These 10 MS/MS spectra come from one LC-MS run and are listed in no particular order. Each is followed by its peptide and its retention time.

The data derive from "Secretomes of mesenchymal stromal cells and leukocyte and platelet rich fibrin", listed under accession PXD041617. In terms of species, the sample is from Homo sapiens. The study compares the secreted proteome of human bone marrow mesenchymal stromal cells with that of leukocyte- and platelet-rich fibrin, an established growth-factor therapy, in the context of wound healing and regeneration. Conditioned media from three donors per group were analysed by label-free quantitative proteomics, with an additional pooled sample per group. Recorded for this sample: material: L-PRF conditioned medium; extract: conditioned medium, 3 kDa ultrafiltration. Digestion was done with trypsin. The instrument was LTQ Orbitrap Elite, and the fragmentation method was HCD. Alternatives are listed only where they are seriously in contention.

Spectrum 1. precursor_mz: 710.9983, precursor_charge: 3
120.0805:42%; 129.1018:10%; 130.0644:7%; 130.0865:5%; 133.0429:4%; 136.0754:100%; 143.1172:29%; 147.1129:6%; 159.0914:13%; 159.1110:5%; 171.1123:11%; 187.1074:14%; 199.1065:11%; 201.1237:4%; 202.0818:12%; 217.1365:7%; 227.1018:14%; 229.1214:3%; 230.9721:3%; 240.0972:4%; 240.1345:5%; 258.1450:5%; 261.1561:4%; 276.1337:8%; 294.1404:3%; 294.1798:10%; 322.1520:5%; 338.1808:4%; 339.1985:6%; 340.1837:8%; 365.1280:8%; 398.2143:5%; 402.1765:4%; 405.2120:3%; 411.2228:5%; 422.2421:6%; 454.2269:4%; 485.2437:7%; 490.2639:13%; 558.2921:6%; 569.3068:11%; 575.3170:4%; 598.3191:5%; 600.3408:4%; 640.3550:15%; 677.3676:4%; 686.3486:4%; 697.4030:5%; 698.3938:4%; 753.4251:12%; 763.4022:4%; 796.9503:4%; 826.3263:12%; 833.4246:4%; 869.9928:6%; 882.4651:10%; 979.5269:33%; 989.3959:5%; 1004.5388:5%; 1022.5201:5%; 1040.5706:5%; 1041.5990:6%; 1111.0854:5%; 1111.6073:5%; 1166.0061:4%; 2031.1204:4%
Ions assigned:
136.0754: immonium Y
120.0805: immonium F
979.5269: y8
640.3550: y5
227.1018: internal PE
159.0914: immonium W
490.2639: y8++
753.4251: y6
826.3263: b6
199.1065: internal PE-CO
569.3068: y4
882.4651: y7
294.1798: y2
129.1018: y1-H2O
365.1280: b3
276.1337: internal FQ
340.1837: internal PEL
147.1129: y1
422.2421: y3
558.2921: internal PELAF
411.2228: internal PELA
130.0865: y1-NH3
989.3959: b7
133.0429: immonium C(cam)
686.3486: internal PELAFQ
405.2120: y3-NH3
Top candidate: FGC[Carbamidomethyl]FQWYYPELAFQFK
Estimated confidence: 0.99
tR = 155.9 min

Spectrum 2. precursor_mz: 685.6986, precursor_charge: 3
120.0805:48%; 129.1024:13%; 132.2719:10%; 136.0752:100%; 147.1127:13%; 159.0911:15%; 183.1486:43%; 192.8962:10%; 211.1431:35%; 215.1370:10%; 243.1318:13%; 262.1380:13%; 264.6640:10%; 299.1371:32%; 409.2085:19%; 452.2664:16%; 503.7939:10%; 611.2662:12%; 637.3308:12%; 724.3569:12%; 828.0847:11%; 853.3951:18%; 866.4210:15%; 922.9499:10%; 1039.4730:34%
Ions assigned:
120.0805: immonium F
183.1486: a2
211.1431: b2
1039.4730: y8
409.2085: y3
853.3951: y7
452.2664: b8++
159.0911: immonium W
866.4210: y14++
262.1380: y2
147.1127: y1
129.1024: y1-H2O
243.1318: internal LE
724.3569: y6
611.2662: y5
215.1370: internal LE-CO
Top candidate: LPILELSHIWELSDFDK
Estimated confidence: 0.99
tR = 151.8 min

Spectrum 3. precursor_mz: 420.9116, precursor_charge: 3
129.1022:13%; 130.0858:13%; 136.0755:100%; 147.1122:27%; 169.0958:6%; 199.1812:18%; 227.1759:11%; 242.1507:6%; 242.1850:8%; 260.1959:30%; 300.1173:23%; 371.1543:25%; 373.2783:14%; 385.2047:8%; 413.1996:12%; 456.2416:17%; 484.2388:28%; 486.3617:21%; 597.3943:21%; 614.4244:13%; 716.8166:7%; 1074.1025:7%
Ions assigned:
136.0755: immonium Y
260.1959: y2
484.2388: b5
147.1122: y1
371.1543: b4
300.1173: internal PSD
597.3943: y5-NH3
486.3617: y4
199.1812: internal II-CO
456.2416: a5
373.2783: y3
130.0858: y1-NH3
614.4244: y5
129.1022: y1-H2O
413.1996: internal PSDL
227.1759: internal II
242.1850: y2-H2O
242.1507: internal QI
169.0958: b2
Top candidate: APSDLYQIILK
Estimated confidence: 0.99
tR = 110.9 min

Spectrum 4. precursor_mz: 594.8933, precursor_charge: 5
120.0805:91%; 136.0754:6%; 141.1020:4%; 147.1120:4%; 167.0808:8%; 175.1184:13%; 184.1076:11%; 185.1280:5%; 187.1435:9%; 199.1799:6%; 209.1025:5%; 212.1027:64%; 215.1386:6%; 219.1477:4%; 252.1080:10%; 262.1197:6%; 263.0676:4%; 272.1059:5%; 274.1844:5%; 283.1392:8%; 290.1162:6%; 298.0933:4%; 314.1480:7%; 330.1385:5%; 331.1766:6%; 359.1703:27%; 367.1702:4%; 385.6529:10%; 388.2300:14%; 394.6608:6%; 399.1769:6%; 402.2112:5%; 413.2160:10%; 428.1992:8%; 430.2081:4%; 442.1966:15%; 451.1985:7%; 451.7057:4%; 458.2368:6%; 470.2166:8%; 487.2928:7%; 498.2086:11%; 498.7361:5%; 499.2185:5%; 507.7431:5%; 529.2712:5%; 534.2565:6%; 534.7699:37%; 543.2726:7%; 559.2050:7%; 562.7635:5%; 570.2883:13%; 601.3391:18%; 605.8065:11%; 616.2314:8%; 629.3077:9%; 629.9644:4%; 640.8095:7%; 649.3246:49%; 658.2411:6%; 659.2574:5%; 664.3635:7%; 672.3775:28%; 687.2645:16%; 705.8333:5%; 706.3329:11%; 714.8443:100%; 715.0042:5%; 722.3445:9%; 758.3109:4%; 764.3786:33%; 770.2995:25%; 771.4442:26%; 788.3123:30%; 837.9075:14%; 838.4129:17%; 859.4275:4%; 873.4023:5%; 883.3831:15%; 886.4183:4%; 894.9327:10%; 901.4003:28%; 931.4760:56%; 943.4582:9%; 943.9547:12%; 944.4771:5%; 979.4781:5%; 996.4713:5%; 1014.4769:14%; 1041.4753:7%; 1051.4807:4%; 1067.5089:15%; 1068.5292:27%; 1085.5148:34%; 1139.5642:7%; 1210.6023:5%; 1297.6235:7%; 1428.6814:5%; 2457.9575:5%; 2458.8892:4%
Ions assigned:
714.8443: y13++
120.0805: immonium F
212.1027: internal PN
931.4760: y8
649.3246: y12++
534.7699: y9++
1085.5148: b11
764.3786: y14++
788.3123: b8
901.4003: b9
672.3775: y6
359.1703: internal PNF
1068.5292: y9
771.4442: y7
770.2995: b8-H2O
601.3391: y5
838.4129: y15++ isotope
687.2645: b7
442.1966: b9-H2O++
1067.5089: b11-H2O
883.3831: b9-H2O
1014.4769: b10
837.9075: y15++
388.2300: y3
175.1184: y1
570.2883: y10++
943.9547: y17++ isotope
184.1076: internal PN-CO
605.8065: y11++
706.3329: y13-NH3++
385.6529: b8-H2O++
252.1080: b3
894.9327: y16++
187.1435: internal TL-CO
943.4582: y17++
722.3445: b14++
629.3077: y17+++
283.1392: internal APN
616.2314: b6
487.2928: y4
1297.6235: y12
1139.5642: y10
559.2050: b5
640.8095: y12-NH3++
451.1985: b9++
458.2368: internal PNFV
399.1769: b4
262.1197: internal NF
394.6608: b8++
290.1162: internal MSA
215.1386: internal TL
534.2565: b11-H2O++
185.1280: internal IA
274.1844: y2
705.8333: y13-H2O++
996.4713: b10-H2O
1210.6023: y11
507.7431: b10++
272.1059: internal MSA-H2O
1428.6814: y13
873.4023: a9
209.1025: internal AH
498.7361: b10-H2O++
430.2081: internal APNF
367.1702: internal SAAH
886.4183: y16-NH3++
298.0933: internal HC[Carbamidomethyl]
Top candidate: GGHFC[Carbamidomethyl]GATLIAPNFVMSAAHC[Carbamidomethyl]VANVNVR
Estimated confidence: 0.99
tR = 112.4 min

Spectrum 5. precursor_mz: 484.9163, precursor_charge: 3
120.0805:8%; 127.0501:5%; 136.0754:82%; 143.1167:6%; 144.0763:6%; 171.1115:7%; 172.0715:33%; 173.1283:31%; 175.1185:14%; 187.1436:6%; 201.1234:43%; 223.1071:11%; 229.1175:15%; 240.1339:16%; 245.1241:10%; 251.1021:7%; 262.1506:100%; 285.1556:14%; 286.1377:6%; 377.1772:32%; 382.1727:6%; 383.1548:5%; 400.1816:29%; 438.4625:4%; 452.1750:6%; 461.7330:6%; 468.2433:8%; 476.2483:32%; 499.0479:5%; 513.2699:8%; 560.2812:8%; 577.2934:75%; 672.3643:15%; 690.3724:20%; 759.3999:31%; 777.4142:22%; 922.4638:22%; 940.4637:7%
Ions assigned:
262.1506: y2
136.0754: immonium Y
577.2934: y5
201.1234: internal SL
172.0715: b2
377.1772: y3
476.2483: y4
759.3999: y7-H2O
173.1283: internal SL-CO
400.1816: b4
922.4638: y8-H2O
777.4142: y7
690.3724: y6
672.3643: y6-H2O
229.1175: internal ID
285.1556: b3
175.1185: y1
223.1071: internal YS-CO
245.1241: y2-NH3
513.2699: b5
940.4637: y8
251.1021: internal YS
171.1115: internal GI
144.0763: a2
286.1377: internal GID
461.7330: y8-H2O++
143.1167: internal GI-CO
382.1727: b4-H2O
383.1548: b4-NH3
Top candidate: NGIDIYSLTVDSR
Estimated confidence: 0.99
tR = 101.8 min

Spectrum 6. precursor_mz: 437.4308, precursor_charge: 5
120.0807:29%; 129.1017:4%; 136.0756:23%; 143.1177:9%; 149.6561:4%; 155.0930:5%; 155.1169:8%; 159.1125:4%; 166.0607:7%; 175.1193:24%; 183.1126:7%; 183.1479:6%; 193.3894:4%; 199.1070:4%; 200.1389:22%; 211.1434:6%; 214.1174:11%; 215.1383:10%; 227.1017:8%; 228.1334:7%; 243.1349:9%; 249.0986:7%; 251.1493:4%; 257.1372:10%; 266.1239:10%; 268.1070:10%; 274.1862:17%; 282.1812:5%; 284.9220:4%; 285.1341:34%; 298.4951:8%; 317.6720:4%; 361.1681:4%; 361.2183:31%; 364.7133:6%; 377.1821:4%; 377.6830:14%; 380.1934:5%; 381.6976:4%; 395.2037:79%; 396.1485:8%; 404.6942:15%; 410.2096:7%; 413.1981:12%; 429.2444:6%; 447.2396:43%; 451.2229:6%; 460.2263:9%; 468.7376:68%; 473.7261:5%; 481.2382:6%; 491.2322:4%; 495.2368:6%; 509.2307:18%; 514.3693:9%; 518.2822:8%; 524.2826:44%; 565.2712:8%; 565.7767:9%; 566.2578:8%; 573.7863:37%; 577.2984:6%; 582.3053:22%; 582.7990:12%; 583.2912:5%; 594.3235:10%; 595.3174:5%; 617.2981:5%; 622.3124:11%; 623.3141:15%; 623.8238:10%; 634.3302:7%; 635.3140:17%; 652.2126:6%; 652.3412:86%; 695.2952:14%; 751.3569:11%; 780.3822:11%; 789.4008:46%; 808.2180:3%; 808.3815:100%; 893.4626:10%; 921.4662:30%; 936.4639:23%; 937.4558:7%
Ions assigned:
808.3815: b7
652.3412: y5
395.2037: y6++
468.7376: y7++
789.4008: y6
524.2826: y4
573.7863: y9-NH3++
285.1341: internal FH
361.2183: y3
921.4662: b8
120.0807: immonium F
175.1193: y1
936.4639: y7
136.0756: immonium Y
200.1389: internal NI-CO
582.3053: y9++
509.2307: b4
274.1862: y2
635.3140: y5-NH3
404.6942: b7++
623.3141: y10-NH3++
214.1174: internal VN
622.3124: b5
751.3569: b6
780.3822: a7
215.1383: a2
257.1372: internal FH-CO
266.1239: internal HQ
594.3235: a5
460.2263: y7-NH3++
243.1349: b2
396.1485: internal EEH
634.3302: y5-H2O
228.1334: internal NI
481.2382: a4
380.1934: internal EHL
317.6720: y5-H2O++
251.1493: internal HL
491.2322: b4-H2O
Top candidate: LEEHLEGIVNIFHQYSVR
Estimated confidence: 0.99
tR = 109.8 min

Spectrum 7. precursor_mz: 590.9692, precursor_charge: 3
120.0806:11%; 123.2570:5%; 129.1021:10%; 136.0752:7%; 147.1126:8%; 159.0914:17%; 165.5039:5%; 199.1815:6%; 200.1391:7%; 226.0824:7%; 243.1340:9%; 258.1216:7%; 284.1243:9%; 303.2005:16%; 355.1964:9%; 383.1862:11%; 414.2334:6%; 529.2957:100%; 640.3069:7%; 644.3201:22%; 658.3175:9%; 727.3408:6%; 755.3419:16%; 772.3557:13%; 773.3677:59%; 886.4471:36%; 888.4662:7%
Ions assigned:
529.2957: y5
773.3677: y7
886.4471: y8
644.3201: y6
159.0914: immonium W
303.2005: y3
755.3419: b7-NH3
772.3557: b7
129.1021: y1-H2O
658.3175: b6
284.1243: internal PEG
243.1340: internal LE
147.1126: y1
640.3069: b6-H2O
258.1216: b2
414.2334: y4-H2O
Top candidate: WAASLENLLEDPEGVK
Estimated confidence: 0.99
tR = 129.7 min

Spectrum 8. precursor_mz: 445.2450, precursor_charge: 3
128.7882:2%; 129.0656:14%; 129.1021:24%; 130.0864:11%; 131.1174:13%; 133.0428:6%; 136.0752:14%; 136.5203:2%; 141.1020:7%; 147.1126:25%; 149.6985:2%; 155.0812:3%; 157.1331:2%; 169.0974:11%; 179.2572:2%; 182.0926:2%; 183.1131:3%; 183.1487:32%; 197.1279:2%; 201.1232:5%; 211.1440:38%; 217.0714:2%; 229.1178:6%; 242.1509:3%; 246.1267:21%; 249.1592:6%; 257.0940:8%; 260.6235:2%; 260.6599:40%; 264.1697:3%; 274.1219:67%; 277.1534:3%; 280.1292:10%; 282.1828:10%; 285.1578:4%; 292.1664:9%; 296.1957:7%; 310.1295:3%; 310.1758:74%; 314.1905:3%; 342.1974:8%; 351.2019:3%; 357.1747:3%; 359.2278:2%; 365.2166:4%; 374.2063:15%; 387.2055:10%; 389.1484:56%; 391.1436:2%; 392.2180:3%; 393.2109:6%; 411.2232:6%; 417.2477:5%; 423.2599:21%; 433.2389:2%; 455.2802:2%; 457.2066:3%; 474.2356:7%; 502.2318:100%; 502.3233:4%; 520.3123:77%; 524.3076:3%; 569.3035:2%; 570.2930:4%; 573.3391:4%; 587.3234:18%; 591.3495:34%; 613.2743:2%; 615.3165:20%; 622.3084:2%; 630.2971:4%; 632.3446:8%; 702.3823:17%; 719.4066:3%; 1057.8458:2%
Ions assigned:
502.2318: b4
520.3123: y4
310.1758: y2
274.1219: b2
389.1484: internal C[Carbamidomethyl]LD
260.6599: y4++
211.1440: internal PL
591.3495: y5
183.1487: internal PL-CO
147.1126: y1
129.1021: y1-H2O
246.1267: a2
423.2599: y3
615.3165: b5
587.3234: a5
702.3823: y6-NH3
374.2063: internal PLY
136.0752: immonium Y
130.0864: y1-NH3
169.0974: internal AP
387.2055: b3
282.1828: internal APL
292.1664: y2-H2O
141.1020: internal AP-CO
474.2356: a4
229.1178: internal LD
249.1592: internal LY-CO
133.0428: immonium C(cam)
201.1232: internal LD-CO
719.4066: y6
357.1747: internal DLQ
277.1534: internal LY
242.1509: internal LQ
Top candidate: IC[Carbamidomethyl]LDLQAPLYK
Estimated confidence: 0.99
tR = 98.7 min

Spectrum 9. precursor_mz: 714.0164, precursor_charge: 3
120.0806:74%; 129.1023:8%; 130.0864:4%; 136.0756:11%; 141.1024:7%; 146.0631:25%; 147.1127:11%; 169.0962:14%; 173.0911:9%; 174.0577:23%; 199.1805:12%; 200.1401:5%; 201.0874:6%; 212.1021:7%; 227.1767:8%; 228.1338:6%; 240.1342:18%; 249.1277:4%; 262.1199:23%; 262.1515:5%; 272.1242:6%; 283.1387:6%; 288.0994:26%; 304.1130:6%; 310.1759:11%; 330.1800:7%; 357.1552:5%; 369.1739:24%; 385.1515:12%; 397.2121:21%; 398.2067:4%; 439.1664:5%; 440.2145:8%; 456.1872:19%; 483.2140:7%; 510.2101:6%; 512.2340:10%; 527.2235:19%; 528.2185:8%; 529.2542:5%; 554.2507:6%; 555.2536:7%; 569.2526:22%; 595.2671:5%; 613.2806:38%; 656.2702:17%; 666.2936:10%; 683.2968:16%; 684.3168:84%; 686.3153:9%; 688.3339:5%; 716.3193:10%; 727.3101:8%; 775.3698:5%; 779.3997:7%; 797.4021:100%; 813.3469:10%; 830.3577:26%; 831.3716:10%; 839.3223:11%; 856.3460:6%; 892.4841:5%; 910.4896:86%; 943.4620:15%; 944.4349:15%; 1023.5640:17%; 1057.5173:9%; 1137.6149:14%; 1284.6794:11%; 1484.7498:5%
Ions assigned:
797.4021: y7
910.4896: y8
684.3168: y6
120.0806: immonium F
613.2806: y5
288.0994: b2
146.0631: a1
369.1739: internal PAAE
174.0577: b1
262.1199: internal FN
569.2526: internal PAAEAE
397.2121: y3
456.1872: b4
527.2235: b5
240.1342: internal PAA
656.2702: b6
1023.5640: y9
169.0962: internal PA
1137.6149: y10
385.1515: b3
199.1805: internal IL-CO
136.0756: immonium Y
839.3223: b8-NH3
147.1127: y1
1284.6794: y11
310.1759: y2
512.2340: y4
173.0911: internal AT
440.2145: internal PAAEA
129.1023: y1-H2O
227.1767: internal IL
727.3101: b7
779.3997: y7-H2O
141.1024: internal PA-CO
212.1021: internal NP
272.1242: internal AAE
856.3460: b8
283.1387: internal NPA
510.2101: b5-NH3
201.0874: internal AE
228.1338: internal NI
304.1130: internal TDS
439.1664: b4-NH3
1484.7498: y13
357.1552: a3
595.2671: y5-H2O
892.4841: y8-H2O
200.1401: internal NI-CO
130.0864: y1-NH3
Top candidate: [Acetyl]-MNPAAEAEFNILLATDSYK
Estimated confidence: 0.99
tR = 167.2 min

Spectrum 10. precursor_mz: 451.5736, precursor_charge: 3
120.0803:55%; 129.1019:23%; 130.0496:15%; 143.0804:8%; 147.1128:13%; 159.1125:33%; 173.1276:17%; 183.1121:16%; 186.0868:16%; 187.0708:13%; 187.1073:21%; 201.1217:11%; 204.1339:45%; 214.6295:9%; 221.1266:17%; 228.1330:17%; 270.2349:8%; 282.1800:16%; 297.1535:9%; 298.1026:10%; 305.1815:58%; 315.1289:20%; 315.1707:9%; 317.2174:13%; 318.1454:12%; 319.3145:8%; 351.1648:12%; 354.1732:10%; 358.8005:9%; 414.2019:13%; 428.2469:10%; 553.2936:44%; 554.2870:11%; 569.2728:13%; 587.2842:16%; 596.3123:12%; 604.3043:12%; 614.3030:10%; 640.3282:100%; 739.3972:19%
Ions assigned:
640.3282: y6
305.1815: y3
120.0803: immonium F
204.1339: y2
553.2936: y5
129.1019: y1-H2O
187.1073: y2-NH3
315.1289: internal QGE
739.3972: y7
228.1330: internal VQ
173.1276: a2
282.1800: b3-H2O
183.1121: b2-H2O
186.0868: internal QG
147.1128: y1
187.0708: internal GE
596.3123: b6-H2O
201.1217: b2
614.3030: b6
428.2469: b4
Top candidate: LSVQGEVSTFTGK
Estimated confidence: 0.99
tR = 72.9 min